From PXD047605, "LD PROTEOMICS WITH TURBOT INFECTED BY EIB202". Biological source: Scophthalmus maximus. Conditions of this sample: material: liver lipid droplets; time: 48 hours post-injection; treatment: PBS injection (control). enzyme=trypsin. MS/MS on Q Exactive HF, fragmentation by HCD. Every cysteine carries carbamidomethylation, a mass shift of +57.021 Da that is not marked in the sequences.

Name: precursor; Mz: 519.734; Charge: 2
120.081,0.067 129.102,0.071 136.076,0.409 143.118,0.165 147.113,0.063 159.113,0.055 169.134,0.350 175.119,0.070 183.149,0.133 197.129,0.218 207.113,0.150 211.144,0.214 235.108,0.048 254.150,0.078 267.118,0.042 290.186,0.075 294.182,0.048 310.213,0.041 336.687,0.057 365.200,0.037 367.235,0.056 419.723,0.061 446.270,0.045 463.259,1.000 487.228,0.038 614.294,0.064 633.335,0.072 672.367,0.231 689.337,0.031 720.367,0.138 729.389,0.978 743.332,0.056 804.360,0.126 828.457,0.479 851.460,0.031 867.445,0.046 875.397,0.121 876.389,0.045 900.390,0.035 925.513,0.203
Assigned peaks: 147.113 [y1] | 294.182 [y2] | 689.337 [y5] | 804.360 [y6] | 875.397 [y7] | 235.108 [b2] | 129.102 [y1-18] | 207.113 [a2] | 120.081 [immonium F] | 136.076 [immonium Y]
Proposed peptide: YADYTMFK, probability 99%
Mods: none
Formula: C49H67N9O14S
Bond coverage: 5 of 7
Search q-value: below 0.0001
Observed mass: 1037.453 Da
Likely also present: IPVGPETLGR [z=2] - 175.119 [y1] | 211.144 [b2] | 310.213 [b3] | 367.235 [b4] | 446.270 [y4] | 672.367 [y6] | 729.389 [y7] | 828.457 [y8] | 925.513 [y9]